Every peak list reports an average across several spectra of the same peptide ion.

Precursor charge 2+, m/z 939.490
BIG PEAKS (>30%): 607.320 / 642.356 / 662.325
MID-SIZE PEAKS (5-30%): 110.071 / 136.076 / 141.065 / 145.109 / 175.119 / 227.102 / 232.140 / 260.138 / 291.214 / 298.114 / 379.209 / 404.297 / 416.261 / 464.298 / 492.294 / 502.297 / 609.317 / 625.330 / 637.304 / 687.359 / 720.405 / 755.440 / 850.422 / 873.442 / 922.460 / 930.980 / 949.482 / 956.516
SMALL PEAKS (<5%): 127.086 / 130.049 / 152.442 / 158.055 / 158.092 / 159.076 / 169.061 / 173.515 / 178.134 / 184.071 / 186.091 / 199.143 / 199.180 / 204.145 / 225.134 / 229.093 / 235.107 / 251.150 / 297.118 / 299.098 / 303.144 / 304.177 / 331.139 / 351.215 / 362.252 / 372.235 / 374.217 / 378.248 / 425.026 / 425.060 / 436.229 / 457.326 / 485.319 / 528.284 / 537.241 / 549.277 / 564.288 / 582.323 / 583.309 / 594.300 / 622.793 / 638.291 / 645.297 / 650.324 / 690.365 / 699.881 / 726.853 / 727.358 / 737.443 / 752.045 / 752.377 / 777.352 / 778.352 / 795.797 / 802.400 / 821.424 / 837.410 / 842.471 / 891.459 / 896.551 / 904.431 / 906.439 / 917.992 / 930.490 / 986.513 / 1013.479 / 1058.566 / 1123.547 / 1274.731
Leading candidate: [+144.1021]-SFIDLSDNSIPEIQR, probability 0.99
Modified residues: an iTRAQ 4-plex tag on the N-terminus | Elemental formula: C79[13C]3H132N21[15N]O28
Peak identities: {"145.109": "cleaved tag", "158.092": "y1-NH3", "175.119": "y1", "204.145": "a1", "227.102": "internal-PE", "232.140": "b1", "351.215": "a2", "379.209": "b2", "416.261": "y3", "464.298": "a3", "492.294": "b3", "607.320": "b4", "625.330": "y5-NH3", "642.356": "y5", "720.405": "b5", "755.440": "y6", "842.471": "y7", "922.460": "b7", "930.490": "p-H2O(2+)", "930.980": "p-NH3(2+)", "956.516": "y8", "1123.547": "b9"}

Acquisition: The sample is from Plasmodium falciparum. The fragments were produced by HCD.